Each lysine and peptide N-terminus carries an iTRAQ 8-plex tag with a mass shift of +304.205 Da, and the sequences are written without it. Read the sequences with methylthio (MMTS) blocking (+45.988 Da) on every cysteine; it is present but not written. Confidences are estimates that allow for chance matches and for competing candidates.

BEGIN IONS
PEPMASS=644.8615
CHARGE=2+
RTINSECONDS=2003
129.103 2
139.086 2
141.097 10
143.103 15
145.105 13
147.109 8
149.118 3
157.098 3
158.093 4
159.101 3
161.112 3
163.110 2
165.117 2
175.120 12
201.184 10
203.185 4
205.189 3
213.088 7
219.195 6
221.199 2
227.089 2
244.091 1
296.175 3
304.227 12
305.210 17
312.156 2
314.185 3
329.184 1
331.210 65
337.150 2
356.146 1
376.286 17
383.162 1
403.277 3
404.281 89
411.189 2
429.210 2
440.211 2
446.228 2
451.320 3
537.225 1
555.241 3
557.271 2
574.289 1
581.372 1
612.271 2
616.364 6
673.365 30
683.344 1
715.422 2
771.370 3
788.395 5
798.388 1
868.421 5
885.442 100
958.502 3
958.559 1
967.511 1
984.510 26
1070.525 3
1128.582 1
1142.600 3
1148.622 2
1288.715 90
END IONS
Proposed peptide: VPDVQDGVR 99%
Modifications: only the fixed ones | Formula: C48[13C]7H93N16[15N]O18 | Precursor mass error: -0.4 ppm | Share of listed intensity explained: 75% | Bond coverage: 7 of 8 | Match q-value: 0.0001 | Protein: Plectin (PLEC, Q15149) | Species: Homo sapiens | Precursor neutral mass: 1287.708 Da | Residues the ladder does not order: G7-V8
Peak labels:
  129.103 GV-28 internal
  157.098 GV internal
  158.093 y1-17
  175.120 y1
  213.088 PD internal
  244.091 QD internal
  305.210 intact tag
  312.156 PDV internal
  314.185 y3-17
  331.210 y3
  376.286 a1
  404.281 b1
  429.210 y4-17
  440.211 PDVQ internal
  446.228 y4
  555.241 PDVQD internal
  557.271 y5-17
  574.289 y5
  616.364 b3
  673.365 y6
  715.422 b4
  771.370 y7-17
  788.395 y7
  868.421 y8-17
  885.442 y8
  958.502 b6
  1288.715 precursor

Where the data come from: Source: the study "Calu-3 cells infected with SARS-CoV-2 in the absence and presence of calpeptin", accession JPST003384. Derived from Homo sapiens. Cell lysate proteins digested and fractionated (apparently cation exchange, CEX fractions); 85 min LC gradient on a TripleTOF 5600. Digestion of the proteins employed trypsin. Spectrometer: TripleTOF 5600.